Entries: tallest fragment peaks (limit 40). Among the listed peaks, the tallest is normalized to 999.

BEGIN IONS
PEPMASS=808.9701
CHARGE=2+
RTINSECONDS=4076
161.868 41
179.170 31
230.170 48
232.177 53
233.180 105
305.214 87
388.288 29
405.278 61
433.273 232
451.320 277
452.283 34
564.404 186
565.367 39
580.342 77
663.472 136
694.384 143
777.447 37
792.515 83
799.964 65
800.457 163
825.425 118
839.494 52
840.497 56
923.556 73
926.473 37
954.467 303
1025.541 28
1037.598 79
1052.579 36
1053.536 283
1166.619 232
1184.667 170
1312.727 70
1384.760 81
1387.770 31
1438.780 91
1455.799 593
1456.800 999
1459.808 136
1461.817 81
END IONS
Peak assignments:
451.320 y(1) +K[+304.2071]
564.404 y(2) +L
663.472 y(3) +V
792.515 y(4) +E
923.556 y(5) +M
1037.598 y(6) +N
1184.667 y(7) +F
433.273 b(1) +[+304.2071]-Q
580.342 b(2) +F
694.384 b(3) +N
825.425 b(4) +M
954.467 b(5) +E
1053.536 b(6) +V
1166.619 b(7) +L
405.278 a(1)
926.473 a(5)
1025.541 a(6)
799.964 p-18^2
800.457 p-17^2
305.214 whole tag
Candidate: [+304.2071]-QFNMEVLK[+304.2071]
Conf.: 99%
Modifications: a TMTpro tag on the N-terminus and a TMTpro tag on K8 | Elemental formula: C61[13C]14H123N13[15N]4O19S | Theoretical neutral mass: 1615.9253 Da | Precursor error: +0.2 ppm | Bonds covered: 7 of 7 | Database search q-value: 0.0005 | From protein: Protein furry homolog (Fry, E9Q8I9) | Residues: 2270-2277 | Protein's organism: Mus musculus | Neutral mass: 1615.926 Da | Residues the ladder does not order: none

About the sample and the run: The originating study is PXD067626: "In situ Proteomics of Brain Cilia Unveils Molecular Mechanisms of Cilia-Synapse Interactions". Sample: Mus musculus. Sample conditions: extract: streptavidin-enriched biotinylated proteins; fraction: fraction 8. Cleavage enzyme: trypsin. Peptides were fragmented with HCD.